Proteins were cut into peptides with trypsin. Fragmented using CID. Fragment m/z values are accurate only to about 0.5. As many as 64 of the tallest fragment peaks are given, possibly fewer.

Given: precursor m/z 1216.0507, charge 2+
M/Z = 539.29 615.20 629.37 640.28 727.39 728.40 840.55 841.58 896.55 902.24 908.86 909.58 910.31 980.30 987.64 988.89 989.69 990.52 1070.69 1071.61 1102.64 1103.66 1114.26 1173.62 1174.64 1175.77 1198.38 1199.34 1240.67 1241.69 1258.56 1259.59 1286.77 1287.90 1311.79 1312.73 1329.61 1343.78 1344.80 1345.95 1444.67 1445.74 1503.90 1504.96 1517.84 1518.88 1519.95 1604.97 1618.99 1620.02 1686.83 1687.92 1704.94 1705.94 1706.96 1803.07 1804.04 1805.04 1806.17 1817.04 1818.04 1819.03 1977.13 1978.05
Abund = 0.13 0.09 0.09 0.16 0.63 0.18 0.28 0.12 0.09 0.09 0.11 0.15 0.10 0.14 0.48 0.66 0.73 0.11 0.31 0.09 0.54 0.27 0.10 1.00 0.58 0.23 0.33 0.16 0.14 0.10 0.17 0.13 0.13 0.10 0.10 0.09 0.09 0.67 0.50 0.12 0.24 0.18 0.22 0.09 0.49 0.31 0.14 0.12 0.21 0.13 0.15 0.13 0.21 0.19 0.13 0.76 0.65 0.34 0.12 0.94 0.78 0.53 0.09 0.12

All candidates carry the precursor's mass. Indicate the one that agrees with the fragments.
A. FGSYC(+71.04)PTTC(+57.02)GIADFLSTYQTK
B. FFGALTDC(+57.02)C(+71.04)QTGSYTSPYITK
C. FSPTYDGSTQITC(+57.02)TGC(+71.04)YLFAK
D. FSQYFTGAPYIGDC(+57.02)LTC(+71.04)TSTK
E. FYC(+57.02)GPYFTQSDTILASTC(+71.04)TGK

Option A. Totals of matched b and y ions: 22 for A, 3 for B, 0 for C, 1 for D and 0 for E.

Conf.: very likely
Explained peaks: y4 539.29 | b5 629.37 | y5 640.28 | y6 727.39 | y6+i 728.40 | y7 840.55 | y7+i 841.58 | y16(2+) 902.24 | y8 987.64 | y17(2+) 988.89 | y18(2+) 1070.69 | y9 1102.64 | y9+i 1103.66 | y19(2+) 1114.26 | y10 1173.62 | y10+i 1174.64 | b11-H2O 1240.67 | b11-H2O+i 1241.69 | b11 1258.56 | b11+i 1259.59 | y11 1286.77 | y11+i 1287.90 | b12 1329.61 | y12 1343.78 | y12+i 1344.80 | b13 1444.67 | b13+i 1445.74 | y13 1503.90 | y13+i 1504.96 | y14 1604.97 | b15-H2O 1686.83 | b15 1704.94 | y15 1705.94 | y15+i 1706.96 | y16 1803.07 | y16+i 1804.04 | y17 1977.13 | y17+i 1978.05